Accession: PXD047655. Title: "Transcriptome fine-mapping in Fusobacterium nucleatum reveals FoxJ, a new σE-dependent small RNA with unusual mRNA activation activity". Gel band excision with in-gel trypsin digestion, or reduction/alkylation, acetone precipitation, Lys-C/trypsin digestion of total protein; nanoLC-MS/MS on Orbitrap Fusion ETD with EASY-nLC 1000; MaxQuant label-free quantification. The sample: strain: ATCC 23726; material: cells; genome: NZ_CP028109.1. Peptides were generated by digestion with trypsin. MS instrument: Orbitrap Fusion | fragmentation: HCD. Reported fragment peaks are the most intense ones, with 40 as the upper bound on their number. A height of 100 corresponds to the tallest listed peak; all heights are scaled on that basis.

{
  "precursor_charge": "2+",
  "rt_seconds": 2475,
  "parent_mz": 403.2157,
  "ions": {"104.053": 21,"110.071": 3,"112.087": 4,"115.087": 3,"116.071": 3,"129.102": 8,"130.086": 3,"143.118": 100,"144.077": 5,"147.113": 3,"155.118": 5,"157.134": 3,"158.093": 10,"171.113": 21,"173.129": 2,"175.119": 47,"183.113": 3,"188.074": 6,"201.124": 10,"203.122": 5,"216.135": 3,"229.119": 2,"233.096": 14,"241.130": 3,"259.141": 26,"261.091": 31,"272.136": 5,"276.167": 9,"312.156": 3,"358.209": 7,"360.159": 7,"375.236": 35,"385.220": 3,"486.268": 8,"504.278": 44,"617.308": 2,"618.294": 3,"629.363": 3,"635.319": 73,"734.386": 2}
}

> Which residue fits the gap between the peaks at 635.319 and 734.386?
The two peaks differ by 99.067; this matches valine (V), residue mass 99.068.

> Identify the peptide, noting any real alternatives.
1. AVMEVTR, 0.99

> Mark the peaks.
175.119 y1
276.167 y2
375.236 y3
504.278 y4
635.319 y5
734.386 y6
171.113 b2
158.093 y1-NH3
259.141 y2-NH3
358.209 y3-NH3
486.268 y4-H2O
617.308 y5-H2O
618.294 y5-NH3
143.118 a2
173.129 int(VT-CO)
183.113 int(VT-H2O)
201.124 int(VT)
229.119 int(EV)
233.096 int(ME-CO)
261.091 int(ME)
360.159 int(VME)
104.053 M immonium
112.087 R-NH3 immonium

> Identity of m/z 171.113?
The peak at m/z 171.113 belongs to b2, i.e. the first 2 residues (AV), charge 1+.

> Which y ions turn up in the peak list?
y1, y2, y3, y4, y5 and y6.

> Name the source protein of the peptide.
Cell shape-determining protein MreB (ppx, D5RDX3), residues 129 to 135.

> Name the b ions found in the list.
b2.